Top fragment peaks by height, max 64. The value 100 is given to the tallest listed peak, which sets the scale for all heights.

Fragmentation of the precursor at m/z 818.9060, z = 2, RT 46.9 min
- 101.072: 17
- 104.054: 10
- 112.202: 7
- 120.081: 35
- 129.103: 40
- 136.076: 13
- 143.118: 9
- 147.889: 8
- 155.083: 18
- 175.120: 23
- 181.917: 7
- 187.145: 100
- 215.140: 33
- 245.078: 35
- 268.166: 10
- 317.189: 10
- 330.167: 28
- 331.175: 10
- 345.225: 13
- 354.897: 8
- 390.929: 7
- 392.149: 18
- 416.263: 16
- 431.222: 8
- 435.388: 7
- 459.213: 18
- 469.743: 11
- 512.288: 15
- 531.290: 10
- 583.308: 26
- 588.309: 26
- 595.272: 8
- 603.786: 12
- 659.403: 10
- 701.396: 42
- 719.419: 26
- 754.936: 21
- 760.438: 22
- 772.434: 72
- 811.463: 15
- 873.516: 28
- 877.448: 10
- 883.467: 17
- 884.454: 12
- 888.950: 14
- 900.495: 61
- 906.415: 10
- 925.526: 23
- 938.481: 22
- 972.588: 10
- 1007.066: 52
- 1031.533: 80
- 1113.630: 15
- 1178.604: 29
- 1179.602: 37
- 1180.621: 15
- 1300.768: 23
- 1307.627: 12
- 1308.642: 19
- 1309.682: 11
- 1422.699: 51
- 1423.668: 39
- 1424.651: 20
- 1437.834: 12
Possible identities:
1. TIDEFMQALNEAVR	99%
Modified residues: none; Formula: C70H113N19O24S; Theoretical neutral mass: 1635.7927 Da; Error: +2.9 ppm; Bonds covered: 10 of 13; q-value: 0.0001; Source protein: Uncharacterized protein (SAMN02745219_03542, A0A1M6MW30); Position in protein: 75-88; Neutral mass: 1635.797 Da
Annotation:
175.12,y1+
345.23,y3+
588.31,y5+
701.40,y6+
772.43,y7+
900.50,y8+
1031.53,y9+
1178.60,y10+
215.14,b2+
330.17,b3+
459.21,b4+
883.47,y8-NH3+
187.15,a2+
245.08,DE internal
392.15,DEF internal
101.07,imm(Q)
104.05,imm(M)
120.08,imm(F)
1179.60,y10+ isotope

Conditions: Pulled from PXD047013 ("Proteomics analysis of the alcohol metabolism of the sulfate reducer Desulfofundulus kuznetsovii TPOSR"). Species: Desulfofundulus sp. TPOSR. Recorded for this sample: strain: TPOSR (DSM 110707); genome: GCF_011393055.1; material: cells; treatment: lactate (20 mM) as electron donor; time: mid-exponential phase. Proteolysis was carried out with trypsin. Instrument used: Orbitrap Exploris 480. Fragmentation used: HCD.